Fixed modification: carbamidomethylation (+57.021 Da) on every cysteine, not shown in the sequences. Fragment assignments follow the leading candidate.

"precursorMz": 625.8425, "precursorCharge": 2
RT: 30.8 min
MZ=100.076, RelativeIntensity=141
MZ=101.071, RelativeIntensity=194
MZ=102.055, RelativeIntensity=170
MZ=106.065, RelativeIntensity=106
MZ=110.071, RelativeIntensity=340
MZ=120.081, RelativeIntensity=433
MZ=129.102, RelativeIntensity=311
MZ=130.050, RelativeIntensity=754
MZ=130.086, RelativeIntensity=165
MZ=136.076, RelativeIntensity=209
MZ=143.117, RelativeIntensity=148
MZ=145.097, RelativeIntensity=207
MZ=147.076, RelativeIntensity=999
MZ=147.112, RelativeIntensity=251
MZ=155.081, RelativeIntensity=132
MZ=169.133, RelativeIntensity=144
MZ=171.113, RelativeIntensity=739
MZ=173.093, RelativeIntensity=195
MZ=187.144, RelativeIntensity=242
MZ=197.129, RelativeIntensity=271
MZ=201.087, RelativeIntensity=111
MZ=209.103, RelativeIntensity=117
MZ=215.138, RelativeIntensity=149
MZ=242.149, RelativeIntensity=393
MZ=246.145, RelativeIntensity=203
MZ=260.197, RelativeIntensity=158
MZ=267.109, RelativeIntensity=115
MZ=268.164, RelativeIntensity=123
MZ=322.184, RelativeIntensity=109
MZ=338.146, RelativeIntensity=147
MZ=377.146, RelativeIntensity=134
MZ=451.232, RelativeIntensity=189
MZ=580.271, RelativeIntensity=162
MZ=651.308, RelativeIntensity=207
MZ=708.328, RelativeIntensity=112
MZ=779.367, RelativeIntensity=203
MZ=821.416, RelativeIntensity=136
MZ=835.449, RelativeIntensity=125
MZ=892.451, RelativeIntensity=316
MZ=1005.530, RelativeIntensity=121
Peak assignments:
147.076 → y1+
130.050 → y1-NH3+
171.113 → b2+
242.149 → b3+
110.071 → Imm-H
892.451 → b9+
246.145 → y2+
173.093 → internal-AE-CO
101.071 → Imm-Q
451.232 → internal-IEHA
102.055 → Imm-E
143.117 → a2+
338.146 → internal-EHA
821.416 → b8+
1005.530 → b10+
209.103 → internal-HA
267.109 → internal-EH
201.087 → internal-AE
Peptide candidates:
  LGAAEIEHALVQ (prob. 0.99)
Elemental formula: C55H91N15O18 | Monoisotopic mass: 1249.6667 Da | Mass error: +3.0 ppm | Explained intensity: 57% | Bond coverage: 6 of 11 | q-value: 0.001 | Protein match: acetate--CoA ligase (PF3D7_0627800, C6KTB4) | Location: 821-832 | Organism: Plasmodium falciparum | Measured neutral mass: 1249.670 Da | Termini: one end was not made by the enzyme | Order taken from the database: L1-G2, A4-H8

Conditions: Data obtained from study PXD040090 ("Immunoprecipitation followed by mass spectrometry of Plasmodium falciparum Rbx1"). The sample is from Plasmodium falciparum 3D7. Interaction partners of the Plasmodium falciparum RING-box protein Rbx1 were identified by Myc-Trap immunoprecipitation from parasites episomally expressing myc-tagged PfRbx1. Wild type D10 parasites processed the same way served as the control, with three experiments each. Sample details: genotype: episomal PfRbx1-myc expression; treatment: Myc-Trap immunoprecipitation; extract: anti-Myc immunoprecipitate eluate. Enzymatic digestion was performed using trypsin. Setup: Q Exactive HF, HCD.